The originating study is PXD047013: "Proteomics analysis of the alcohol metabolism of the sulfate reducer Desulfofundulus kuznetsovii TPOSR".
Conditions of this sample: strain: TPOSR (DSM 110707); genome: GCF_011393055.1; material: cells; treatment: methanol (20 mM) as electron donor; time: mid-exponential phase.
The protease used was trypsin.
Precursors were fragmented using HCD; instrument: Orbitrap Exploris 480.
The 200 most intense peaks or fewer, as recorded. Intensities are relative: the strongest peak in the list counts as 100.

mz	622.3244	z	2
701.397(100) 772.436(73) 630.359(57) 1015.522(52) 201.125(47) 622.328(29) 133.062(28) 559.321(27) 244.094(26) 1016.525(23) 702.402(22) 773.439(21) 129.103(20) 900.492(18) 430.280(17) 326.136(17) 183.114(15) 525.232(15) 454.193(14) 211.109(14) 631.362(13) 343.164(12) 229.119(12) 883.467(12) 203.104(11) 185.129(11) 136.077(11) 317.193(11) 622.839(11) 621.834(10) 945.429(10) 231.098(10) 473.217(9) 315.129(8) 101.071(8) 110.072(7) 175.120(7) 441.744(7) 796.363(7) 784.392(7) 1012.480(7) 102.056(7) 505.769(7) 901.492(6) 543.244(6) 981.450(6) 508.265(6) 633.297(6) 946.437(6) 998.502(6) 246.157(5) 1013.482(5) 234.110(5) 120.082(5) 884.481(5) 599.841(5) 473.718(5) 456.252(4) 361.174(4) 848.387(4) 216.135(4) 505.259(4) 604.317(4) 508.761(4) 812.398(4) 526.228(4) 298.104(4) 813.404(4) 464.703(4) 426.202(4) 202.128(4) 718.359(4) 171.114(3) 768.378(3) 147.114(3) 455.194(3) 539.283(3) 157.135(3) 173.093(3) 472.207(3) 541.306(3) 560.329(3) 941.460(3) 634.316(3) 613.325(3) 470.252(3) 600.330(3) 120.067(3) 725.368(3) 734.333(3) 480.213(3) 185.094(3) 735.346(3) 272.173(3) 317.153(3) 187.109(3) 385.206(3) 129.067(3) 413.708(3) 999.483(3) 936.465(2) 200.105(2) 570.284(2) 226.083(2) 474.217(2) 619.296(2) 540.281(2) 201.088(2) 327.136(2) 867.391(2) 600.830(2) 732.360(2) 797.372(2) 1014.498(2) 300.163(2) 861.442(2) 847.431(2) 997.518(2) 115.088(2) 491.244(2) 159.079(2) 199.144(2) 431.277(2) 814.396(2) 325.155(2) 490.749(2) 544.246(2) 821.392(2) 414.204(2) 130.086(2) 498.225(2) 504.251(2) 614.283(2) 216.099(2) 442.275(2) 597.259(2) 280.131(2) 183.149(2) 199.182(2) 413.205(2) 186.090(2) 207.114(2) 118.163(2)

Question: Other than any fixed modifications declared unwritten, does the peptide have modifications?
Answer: No modification to report.

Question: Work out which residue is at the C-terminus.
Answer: Arginine, written R.

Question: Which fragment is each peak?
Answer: {"101.071": "immonium Q", "102.056": "a1", "157.135": "internal LA-CO", "173.093": "internal AE-CO", "175.120": "y1", "185.129": "internal LA", "200.105": "internal QA", "201.088": "internal AE", "201.125": "a2", "202.128": "a2 iso1", "211.109": "b2-H2O", "216.099": "internal DQ-CO", "229.119": "b2", "244.094": "internal DQ", "246.157": "y2", "315.129": "internal DQA", "317.193": "y3", "326.136": "b3-H2O", "327.136": "b3-H2O iso1", "343.164": "internal VDQ", "430.280": "y4", "441.744": "y9-H2O++", "454.193": "b4-H2O", "455.194": "b4-H2O iso1", "472.207": "b4", "508.265": "y10++", "525.232": "b5-H2O", "543.244": "b5", "544.246": "b5 iso1", "559.321": "y5", "560.329": "y5 iso1", "597.259": "b6-NH3", "614.283": "b6", "630.359": "y6", "631.362": "y6 iso1", "701.397": "y7", "702.402": "y7 iso1", "772.436": "y8", "773.439": "y8 iso1", "883.467": "y9-NH3", "900.492": "y9", "901.492": "y9 iso1", "981.450": "b10-NH3", "997.518": "y10-H2O", "998.502": "y10-NH3", "1015.522": "y10", "1016.525": "y10 iso1"}

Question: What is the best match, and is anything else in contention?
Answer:
1) EVDQAAAELAAR (very likely, 90%)